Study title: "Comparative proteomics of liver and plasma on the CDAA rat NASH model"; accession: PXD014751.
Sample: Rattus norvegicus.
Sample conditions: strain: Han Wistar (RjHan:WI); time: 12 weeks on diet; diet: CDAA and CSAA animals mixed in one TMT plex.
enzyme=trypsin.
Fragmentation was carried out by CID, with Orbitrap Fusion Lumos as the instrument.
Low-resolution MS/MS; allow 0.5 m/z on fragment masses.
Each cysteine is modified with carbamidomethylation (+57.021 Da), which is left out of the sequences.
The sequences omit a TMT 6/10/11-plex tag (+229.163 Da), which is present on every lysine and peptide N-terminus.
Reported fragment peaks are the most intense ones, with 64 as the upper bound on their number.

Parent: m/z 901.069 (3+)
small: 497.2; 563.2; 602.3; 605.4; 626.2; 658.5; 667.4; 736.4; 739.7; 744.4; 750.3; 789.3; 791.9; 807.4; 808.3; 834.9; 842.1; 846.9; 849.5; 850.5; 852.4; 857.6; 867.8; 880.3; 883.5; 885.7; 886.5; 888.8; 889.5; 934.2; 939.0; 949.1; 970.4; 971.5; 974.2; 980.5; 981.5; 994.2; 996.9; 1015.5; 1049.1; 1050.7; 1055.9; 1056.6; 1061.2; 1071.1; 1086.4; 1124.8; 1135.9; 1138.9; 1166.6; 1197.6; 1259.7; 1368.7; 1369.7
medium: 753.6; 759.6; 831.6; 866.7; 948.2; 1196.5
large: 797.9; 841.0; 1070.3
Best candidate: FVEMLMWSDHPEYPFHDEY - 99%
PTMs: only the fixed ones
Chemical formula: C124[13C]4H170N25[15N]O35S2
Theoretical neutral mass: 2700.1868 Da
Intensity explained: 70%
Protein match: Aldo-keto reductase family 1 member D1 (Akr1d1, P31210)
Taxon: Rattus norvegicus
Measured neutral mass: 2700.185 Da
Identified fragments:
563.2	y_4
605.4	b_3
667.4	y_10^2
736.4	b_4
753.6	b_10^2
759.6	b_16^3 or y_12-H2O^2
789.3	y_6-H2O
797.9	b_17^3
807.4	y_6
808.3	y_6+i
841.0	b_18^3
849.5	b_5
850.5	b_5+i
866.7	b_12^2
948.2	b_13^2
970.4	y_7
971.5	y_7+i
980.5	b_6
981.5	b_6+i
1049.1	y_16^2
1070.3	b_15^2
1138.9	b_16^2
1166.6	b_7
1196.5	y_9
1197.6	y_9+i
1368.7	b_9
1369.7	b_9+i